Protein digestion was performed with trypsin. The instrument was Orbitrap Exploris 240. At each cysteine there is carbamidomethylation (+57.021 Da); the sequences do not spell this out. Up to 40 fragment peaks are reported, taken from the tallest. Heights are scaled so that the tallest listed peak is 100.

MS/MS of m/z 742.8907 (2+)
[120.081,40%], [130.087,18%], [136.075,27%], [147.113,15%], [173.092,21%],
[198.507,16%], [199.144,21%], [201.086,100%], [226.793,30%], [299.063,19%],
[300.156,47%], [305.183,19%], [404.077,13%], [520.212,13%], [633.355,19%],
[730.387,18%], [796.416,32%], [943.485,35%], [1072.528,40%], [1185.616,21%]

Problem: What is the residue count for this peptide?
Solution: It contains 13 residues.

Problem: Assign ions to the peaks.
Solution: 147.113 (y1 +K), 305.183 (y3 +GT), 633.355 (y6 +TNL), 796.416 (y7 +Y), 943.485 (y8 +F), 1072.528 (y9 +E), 1185.616 (y10 +L), 201.086 (b2 +AE), 300.156 (b3 +V), 130.087 (y1-NH3), 173.092 (a2), 120.081 (immonium F), 136.075 (immonium Y)

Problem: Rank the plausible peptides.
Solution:
  AEVLEFYTNLGTK (confident)